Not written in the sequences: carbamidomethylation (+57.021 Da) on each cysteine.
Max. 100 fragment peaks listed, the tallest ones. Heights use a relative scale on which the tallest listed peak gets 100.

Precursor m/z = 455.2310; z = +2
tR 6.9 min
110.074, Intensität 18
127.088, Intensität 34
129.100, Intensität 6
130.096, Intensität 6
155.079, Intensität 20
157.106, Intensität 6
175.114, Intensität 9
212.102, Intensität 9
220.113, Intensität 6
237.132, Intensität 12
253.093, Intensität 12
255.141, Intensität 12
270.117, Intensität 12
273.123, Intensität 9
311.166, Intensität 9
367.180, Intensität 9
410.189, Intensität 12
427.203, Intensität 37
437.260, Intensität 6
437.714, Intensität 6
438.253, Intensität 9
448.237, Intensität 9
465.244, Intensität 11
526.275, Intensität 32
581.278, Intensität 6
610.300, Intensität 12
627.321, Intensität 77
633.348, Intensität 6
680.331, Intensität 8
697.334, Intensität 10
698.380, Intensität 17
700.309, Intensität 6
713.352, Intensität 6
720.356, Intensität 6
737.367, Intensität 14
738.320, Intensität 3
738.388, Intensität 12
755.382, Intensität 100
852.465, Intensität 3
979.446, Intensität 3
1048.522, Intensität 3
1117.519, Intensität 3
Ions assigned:
y3	427.20
y4	526.28
y5	627.32
y7	755.38
b2	155.08
b3	212.10
y2-NH3	273.12
y5-NH3	610.30
y7-H2O	737.37
b6-H2O	465.24
a2	127.09
internal HD	253.09
imm(H)	110.07
Candidate: GPGATVHDR
Posterior probability: 99%
Modifications: none | Elemental formula: C37H60N14O13 | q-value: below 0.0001 | Source protein: Large proline-rich protein BAG6 (BAG6, G1SU30) | Protein positions: 119-127 | Taxon: Oryctolagus cuniculus | Measured neutral mass: 908.447 Da

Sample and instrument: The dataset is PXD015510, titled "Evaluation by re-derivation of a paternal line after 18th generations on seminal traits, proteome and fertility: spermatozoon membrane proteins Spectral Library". The biological material was derived from Oryctolagus cuniculus cuniculus. Proteolysis: trypsin. The instrument was TripleTOF 5600.